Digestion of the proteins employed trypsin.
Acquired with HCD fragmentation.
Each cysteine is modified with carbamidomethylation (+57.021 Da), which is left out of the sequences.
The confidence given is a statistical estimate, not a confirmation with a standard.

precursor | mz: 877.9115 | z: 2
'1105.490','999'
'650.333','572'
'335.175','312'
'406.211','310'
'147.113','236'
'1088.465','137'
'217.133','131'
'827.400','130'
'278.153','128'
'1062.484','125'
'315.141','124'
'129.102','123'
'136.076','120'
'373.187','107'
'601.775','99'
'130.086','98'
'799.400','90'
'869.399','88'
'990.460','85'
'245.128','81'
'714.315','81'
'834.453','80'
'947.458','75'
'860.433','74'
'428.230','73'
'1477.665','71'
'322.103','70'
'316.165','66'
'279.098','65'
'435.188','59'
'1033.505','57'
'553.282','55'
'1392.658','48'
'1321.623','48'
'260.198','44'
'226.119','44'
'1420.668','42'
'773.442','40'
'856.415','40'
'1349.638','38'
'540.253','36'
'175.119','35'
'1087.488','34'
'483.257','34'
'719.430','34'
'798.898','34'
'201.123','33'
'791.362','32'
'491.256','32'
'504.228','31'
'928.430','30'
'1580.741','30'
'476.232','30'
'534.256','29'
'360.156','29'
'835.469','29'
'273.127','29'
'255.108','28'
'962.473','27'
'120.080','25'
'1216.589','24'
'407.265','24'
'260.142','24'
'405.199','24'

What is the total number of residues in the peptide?
It contains 15 residues.

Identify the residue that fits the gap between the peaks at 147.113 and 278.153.
The spacing comes out at 131.040. That corresponds to methionine (M), residue mass 131.040.

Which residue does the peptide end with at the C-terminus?
It is lysine (K).

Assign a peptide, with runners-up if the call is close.
1. [Carbamyl]-DRPQSSIYDPFAGMK 99%

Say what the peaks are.
120.080 = Imm-F | 129.102 = y1-H2O | 130.086 = y1-NH3 | 136.076 = Imm-Y | 147.113 = y1 | 201.123 = int SI | 217.133 = int PF-CO | 226.119 = int PQ | 245.128 = int PF | 260.142 = y2-H2O | 278.153 = y2 | 279.098 = int YD | 315.141 = b2 | 316.165 = int PFA | 335.175 = y3 | 360.156 = int DPF | 373.187 = int PFAG | 405.199 = b7-H2O 2+ | 406.211 = y4 | 504.228 = int PFAGM | 540.253 = b4 | 553.282 = y5 | 601.775 = b10 2+ | 650.333 = y6 | 714.315 = b6 | 798.898 = y14 2+ | 799.400 = a7 | 827.400 = b7 | 869.399 = p-NH3 2+ | 928.430 = y8 | 962.473 = a8 | 990.460 = b8 | 1087.488 = b9-H2O | 1088.465 = b9-NH3 | 1105.490 = b9 | 1477.665 = b13

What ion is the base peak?
The peak at m/z 1105.490 comes from b9, that is, the first 9 residues (DRPQSSIYD), charge 1+.

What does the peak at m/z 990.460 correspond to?
The signal at m/z 990.460 is annotated b8: the first 8 residues (DRPQSSIY), charge 1+.

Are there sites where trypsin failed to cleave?
There are none.

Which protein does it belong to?
Phosphoinositide 3-kinase adapter protein 1 (PIK3AP1, Q6ZUJ8), residues 587 to 601.